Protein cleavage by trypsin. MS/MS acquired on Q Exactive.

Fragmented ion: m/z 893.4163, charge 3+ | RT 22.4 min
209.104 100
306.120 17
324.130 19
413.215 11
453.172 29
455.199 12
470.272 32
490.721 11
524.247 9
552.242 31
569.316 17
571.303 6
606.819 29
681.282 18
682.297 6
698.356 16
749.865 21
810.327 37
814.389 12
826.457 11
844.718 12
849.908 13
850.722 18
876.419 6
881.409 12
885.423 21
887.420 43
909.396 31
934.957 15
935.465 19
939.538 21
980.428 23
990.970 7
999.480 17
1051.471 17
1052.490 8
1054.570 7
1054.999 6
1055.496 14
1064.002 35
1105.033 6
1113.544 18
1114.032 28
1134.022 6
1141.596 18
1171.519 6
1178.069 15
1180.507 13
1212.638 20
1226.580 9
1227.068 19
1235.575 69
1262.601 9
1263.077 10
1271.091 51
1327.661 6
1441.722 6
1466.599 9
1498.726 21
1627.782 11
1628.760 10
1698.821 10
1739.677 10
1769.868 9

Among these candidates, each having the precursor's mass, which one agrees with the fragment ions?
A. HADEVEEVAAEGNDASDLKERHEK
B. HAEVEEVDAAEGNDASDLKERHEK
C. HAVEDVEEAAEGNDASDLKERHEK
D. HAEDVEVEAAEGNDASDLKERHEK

A.

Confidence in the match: confident, 99%
Fragment ions: y3 = 413.215 | y4 = 569.316 | y5 = 698.356 | y6 = 826.457 | y7 = 939.538 | y7++ = 470.272 | y8 = 1054.570 | y9 = 1141.596 | y9++ = 571.303 | y10 = 1212.638 | y10++ = 606.819 | y11 = 1327.661 | y12 = 1441.722 | y13 = 1498.726 | y13++ = 749.865 | y14 = 1627.782 | y14++ = 814.389 | y15 = 1698.821 | y15++ = 849.908 | y16++ = 885.423 | y17++ = 934.957 | y18++ = 999.480 | y19++ = 1064.002 | y20++ = 1113.544 | y21++ = 1178.069 | y22++ = 1235.575 | y23++ = 1271.091 | b2 = 209.104 | b3 = 324.130 | b4 = 453.172 | b5 = 552.242 | b6 = 681.282 | b7 = 810.327 | b8 = 909.396 | b8++ = 455.199 | b9 = 980.428 | b9++ = 490.721 | b10 = 1051.471 | b11 = 1180.507 | b14 = 1466.599 | y16-H2O++ = 876.419 | y18-NH3++ = 990.970 | y19-H2O++ = 1054.999 | y19-NH3++ = 1055.496 | y20-NH3++ = 1105.033 | y22-H2O++ = 1226.580 | y22-NH3++ = 1227.068 | b3-H2O = 306.120 | a5 = 524.247 | precursor-H2O+++ = 887.420 | y17++ isotope = 935.465